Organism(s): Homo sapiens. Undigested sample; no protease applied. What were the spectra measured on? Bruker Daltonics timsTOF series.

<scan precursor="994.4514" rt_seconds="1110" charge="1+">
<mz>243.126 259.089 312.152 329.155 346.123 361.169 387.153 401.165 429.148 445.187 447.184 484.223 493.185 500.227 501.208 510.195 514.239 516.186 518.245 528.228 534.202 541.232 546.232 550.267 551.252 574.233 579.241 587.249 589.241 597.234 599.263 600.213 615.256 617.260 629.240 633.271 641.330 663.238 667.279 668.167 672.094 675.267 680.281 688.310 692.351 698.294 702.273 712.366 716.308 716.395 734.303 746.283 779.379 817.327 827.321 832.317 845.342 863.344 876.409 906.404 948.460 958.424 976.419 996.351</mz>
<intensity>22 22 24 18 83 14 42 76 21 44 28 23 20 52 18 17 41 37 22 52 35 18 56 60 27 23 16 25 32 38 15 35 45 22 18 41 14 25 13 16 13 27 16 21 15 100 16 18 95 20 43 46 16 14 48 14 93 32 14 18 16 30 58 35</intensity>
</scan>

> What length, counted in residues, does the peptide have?
9 residues.

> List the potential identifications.
SEEVTSTEL
Reliability: confident

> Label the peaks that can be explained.
243.126 is y(2)-H2O, 346.123 is b(3), 445.187 is b(4), 518.245 is a(5), 528.228 is b(5)-H2O, 546.232 is b(5), 550.267 is y(5), 615.256 is b(6)-H2O, 633.271 is b(6), 716.308 is b(7)-H2O, 734.303 is b(7), 845.342 is b(8)-H2O, 863.344 is b(8), 976.419 is precursor-H2O

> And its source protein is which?
Zinc finger protein 516 (ZNF516, Q92618), residues 613 to 621.

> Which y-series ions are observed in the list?
y5.

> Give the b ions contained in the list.
b3, b4, b5, b6, b7 and b8.